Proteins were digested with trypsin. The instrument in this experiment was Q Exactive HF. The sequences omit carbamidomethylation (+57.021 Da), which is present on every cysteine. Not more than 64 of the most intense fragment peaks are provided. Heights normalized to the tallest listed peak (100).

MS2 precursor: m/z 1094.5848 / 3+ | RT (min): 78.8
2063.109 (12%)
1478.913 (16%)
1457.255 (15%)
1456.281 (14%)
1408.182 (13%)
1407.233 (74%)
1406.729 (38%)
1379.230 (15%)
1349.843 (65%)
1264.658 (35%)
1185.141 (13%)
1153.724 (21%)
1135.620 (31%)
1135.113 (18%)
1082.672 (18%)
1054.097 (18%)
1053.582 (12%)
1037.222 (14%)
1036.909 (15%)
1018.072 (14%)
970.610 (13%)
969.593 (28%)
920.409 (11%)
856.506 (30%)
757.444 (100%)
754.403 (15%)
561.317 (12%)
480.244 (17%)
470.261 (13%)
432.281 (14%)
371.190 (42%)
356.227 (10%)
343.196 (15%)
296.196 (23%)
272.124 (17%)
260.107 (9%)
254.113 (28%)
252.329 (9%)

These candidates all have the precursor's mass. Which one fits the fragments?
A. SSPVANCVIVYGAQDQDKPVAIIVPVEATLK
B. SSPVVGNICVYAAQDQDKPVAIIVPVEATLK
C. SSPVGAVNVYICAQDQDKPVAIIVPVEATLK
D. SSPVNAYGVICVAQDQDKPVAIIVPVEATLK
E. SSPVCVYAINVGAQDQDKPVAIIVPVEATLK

B, sequence SSPVVGNICVYAAQDQDKPVAIIVPVEATLK.

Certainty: secure, 99%
Assignments:
254.113 b3-H2O
260.107 CV internal
272.124 b3
296.196 PVV internal
343.196 a4
371.190 b4
432.281 y4
470.261 b5
561.317 y5
754.403 b8
757.444 y7
856.506 y8
969.593 y9
1018.072 y19²⁺
1053.582 y20²⁺
1082.672 y10
1135.113 y21²⁺
1135.620 y21²⁺ isotope
1153.724 y11
1264.658 y23²⁺
1349.843 y13
1406.729 y26²⁺
1407.233 y26²⁺ isotope
1456.281 y27²⁺